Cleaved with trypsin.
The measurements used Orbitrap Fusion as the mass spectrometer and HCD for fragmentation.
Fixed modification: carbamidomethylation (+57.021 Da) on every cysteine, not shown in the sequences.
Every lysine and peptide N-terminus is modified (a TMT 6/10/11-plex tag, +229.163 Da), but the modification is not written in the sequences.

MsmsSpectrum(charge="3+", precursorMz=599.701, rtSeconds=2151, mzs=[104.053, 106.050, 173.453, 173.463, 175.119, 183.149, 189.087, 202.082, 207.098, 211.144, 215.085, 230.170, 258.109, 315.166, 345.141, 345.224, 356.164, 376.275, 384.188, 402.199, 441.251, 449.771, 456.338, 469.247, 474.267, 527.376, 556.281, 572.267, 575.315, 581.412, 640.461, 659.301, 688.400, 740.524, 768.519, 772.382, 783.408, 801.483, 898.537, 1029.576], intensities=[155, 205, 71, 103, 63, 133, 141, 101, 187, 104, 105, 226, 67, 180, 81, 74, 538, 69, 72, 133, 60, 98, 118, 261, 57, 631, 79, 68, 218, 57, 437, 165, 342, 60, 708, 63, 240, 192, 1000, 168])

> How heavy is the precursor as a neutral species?
From (m/z − 1.00728) × 3 we get 1796.081 Da.

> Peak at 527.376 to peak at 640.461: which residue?
The gap amounts to 113.085; the matching residue is leucine or isoleucine (L/I) at residue mass 113.084.

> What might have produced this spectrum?
LIALQMPLLTEGIR 99%

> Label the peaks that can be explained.
104.053 is immonium M, 175.119 is y1, 183.149 is internal PL-28, 211.144 is internal PL, 230.170 is tag ion, 345.224 is y3, 449.771 is y8(2+), 456.338 is b2, 474.267 is y4, 527.376 is b3, 575.315 is y5, 640.461 is b4, 688.400 is y6, 740.524 is a5, 768.519 is b5, 801.483 is y7, 898.537 is y8, 1029.576 is y9

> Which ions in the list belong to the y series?
y1, y3, y4, y5, y6, y7, y8 and y9.

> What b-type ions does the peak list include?
b2, b3, b4 and b5.

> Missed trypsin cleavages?
Missed cleavages: none.